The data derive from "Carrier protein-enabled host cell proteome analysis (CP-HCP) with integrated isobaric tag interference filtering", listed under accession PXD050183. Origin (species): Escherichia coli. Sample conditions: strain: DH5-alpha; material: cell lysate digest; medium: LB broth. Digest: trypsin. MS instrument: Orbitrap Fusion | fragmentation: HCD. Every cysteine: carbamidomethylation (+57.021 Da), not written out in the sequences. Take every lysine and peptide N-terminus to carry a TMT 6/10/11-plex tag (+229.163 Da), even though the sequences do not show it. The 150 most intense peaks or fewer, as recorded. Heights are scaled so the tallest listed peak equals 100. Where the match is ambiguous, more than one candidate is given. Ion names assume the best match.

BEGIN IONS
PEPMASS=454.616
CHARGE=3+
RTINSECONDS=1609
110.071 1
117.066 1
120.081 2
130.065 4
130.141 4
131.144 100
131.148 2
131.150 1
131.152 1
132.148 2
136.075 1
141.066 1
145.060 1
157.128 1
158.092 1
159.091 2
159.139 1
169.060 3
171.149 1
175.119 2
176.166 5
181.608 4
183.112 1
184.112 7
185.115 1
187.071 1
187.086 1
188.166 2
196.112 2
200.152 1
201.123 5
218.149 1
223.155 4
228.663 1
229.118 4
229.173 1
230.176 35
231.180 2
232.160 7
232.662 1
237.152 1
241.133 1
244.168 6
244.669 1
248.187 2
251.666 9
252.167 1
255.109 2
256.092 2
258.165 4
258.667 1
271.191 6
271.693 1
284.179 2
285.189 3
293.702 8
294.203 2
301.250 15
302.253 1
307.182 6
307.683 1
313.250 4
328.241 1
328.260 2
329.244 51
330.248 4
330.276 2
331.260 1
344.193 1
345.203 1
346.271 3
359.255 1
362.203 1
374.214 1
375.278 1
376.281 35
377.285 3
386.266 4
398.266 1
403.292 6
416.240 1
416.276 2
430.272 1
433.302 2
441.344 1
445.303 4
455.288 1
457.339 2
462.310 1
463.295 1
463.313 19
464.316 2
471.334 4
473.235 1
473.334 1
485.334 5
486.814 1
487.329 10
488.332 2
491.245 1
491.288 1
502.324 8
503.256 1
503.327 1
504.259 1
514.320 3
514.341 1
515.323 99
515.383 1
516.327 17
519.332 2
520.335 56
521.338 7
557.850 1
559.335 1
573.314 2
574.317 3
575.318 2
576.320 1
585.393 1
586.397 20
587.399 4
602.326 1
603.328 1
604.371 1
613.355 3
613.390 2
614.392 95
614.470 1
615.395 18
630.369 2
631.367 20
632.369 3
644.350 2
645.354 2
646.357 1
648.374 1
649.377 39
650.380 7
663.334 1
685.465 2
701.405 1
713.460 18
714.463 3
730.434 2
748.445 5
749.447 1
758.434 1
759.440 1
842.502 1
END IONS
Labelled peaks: 117.066 [GS-CO internal] | 130.141 [tag reporter] | 131.144 [tag reporter] | 131.148 [tag reporter] | 131.150 [tag reporter] | 131.152 [tag reporter] | 145.060 [GS internal] | 159.091 [imm W] | 223.155 [y2-H2O^2+] | 232.160 [y2^2+] | 232.662 [y2^2+ 13C] | 251.666 [y3-H2O^2+] | 252.167 [y3-H2O^2+ 13C] | 301.250 [a1] | 302.253 [a1 13C] | 329.244 [b1] | 330.248 [b1 13C] | 345.203 [y7^3+] | 359.255 [y1-NH3] | 376.281 [y1] | 377.285 [y1 13C] | 445.303 [y2-H2O] | 463.313 [y2] | 464.316 [y2 13C] | 487.329 [a2] | 488.332 [a2 13C] | 502.324 [y3-H2O] | 503.327 [y3-H2O 13C] | 515.323 [b2] | 516.327 [b2 13C] | 520.335 [y3] | 521.338 [y3 13C] | 586.397 [a3] | 587.399 [a3 13C] | 614.392 [b3] | 615.395 [b3 13C] | 631.367 [y4-H2O] | 632.369 [y4-H2O 13C] | 649.377 [y4] | 650.380 [y4 13C] | 685.465 [a4] | 713.460 [b4] | 714.463 [b4 13C] | 730.434 [y5-H2O] | 748.445 [y5] | 749.447 [y5 13C] | 842.502 [b5]
Best match: VWVVEGSK (high)
Modified residues: only the fixed ones
Chemical formula: C58[13C]8H106N12[15N]2O16
Calculated monoisotopic mass: 1360.8120 Da
Matched intensity: 76%
Bonds covered: 7 of 7
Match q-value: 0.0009
From protein: Large ribosomal subunit protein bL19 (rplS, P0A7K8)
Protein positions: 30-37
Observed mass: 1360.826 Da
Residues whose order the peaks leave open: none